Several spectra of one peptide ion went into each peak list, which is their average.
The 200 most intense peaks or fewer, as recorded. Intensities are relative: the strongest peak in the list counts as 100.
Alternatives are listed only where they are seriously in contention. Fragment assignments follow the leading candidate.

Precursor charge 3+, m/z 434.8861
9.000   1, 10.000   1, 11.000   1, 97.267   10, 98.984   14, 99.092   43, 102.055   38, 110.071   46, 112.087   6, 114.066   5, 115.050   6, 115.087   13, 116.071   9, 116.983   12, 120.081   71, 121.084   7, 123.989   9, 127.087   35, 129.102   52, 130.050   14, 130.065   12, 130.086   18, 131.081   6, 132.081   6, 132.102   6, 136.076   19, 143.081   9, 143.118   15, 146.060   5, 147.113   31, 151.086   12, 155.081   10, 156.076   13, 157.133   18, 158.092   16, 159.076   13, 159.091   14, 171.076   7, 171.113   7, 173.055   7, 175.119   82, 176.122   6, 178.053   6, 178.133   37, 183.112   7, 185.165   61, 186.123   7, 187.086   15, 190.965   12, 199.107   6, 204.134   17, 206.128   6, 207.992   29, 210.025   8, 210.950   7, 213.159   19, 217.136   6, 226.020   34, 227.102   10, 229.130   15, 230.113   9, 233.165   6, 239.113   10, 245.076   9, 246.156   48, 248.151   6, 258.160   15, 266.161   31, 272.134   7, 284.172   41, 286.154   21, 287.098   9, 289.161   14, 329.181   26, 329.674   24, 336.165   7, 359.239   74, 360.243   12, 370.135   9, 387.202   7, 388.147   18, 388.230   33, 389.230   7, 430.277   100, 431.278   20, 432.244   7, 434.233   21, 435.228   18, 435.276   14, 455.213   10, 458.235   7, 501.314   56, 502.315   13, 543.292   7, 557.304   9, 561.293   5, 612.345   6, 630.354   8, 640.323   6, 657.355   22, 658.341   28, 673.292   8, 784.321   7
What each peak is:
y1 +R 175.119
y2 +A 246.156
y3 +L 359.239
y4 +A 430.277
y5 +A 501.314
y6 +E 630.354
b2 +VW 286.154
b3 +T 387.202
b7 673.292
y1-NH3 158.092
y2-NH3 229.130
y6-H2O 612.345
b8-H2O 784.321
a2 258.160
GGGD internal 287.098
Imm-E 102.055
Imm-R-NH3 112.087
Imm-W 159.091
y1 13C 176.122
y3 13C 360.243
y4 13C 431.278
y5 13C 502.315
Likeliest peptide: VWTGGGDEAALAR (confidence 99%)
Modified residues: none
Formula: C56H87N17O19
Backbone bonds with an ion: 8 of 12
Protein match: Fumarate hydratase class I, aerobic (fumA, P0AC33)
Protein positions: 121-133
Protein's organism: Escherichia coli
Residues the ladder does not order: V1-W2, G4-D7

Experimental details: The sample was obtained from Escherichia coli. Fragmented by HCD.